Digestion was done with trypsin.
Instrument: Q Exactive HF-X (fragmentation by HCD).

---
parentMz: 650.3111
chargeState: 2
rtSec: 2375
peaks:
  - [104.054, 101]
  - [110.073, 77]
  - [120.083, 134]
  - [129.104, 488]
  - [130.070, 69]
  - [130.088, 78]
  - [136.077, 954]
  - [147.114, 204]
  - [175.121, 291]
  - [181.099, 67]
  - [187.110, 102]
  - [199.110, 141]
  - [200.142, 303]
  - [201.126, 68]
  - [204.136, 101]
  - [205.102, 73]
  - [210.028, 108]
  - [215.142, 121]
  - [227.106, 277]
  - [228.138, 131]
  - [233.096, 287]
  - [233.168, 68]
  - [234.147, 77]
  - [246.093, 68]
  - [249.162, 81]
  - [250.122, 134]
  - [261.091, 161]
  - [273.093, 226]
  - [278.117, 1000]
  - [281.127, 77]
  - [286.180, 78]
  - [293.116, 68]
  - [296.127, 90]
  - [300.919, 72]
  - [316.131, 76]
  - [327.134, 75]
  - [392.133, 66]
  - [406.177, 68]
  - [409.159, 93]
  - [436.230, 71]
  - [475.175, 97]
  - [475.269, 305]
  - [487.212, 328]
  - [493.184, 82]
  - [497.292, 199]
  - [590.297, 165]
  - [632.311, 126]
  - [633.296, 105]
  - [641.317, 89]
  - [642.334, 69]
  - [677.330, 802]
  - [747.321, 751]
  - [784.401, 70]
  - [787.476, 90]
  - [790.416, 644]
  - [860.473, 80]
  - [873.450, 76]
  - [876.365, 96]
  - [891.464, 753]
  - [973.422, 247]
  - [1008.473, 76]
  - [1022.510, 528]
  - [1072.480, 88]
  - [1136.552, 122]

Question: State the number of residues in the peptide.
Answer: 11 residues long.

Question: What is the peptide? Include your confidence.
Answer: {"YNMTLSDSNVR": "99%"}

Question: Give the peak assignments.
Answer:
104.054  immonium M
136.077  immonium Y
175.121  y1
201.126  int LS
215.142  int TL
246.093  int NM
250.122  a2
261.091  b2-NH3
278.117  b2
392.133  b3-NH3
409.159  b3
475.269  y4
493.184  b4-NH3
590.297  y5
677.330  y6
790.416  y7
873.450  y8-H2O
891.464  y8
1022.510  y9
1136.552  y10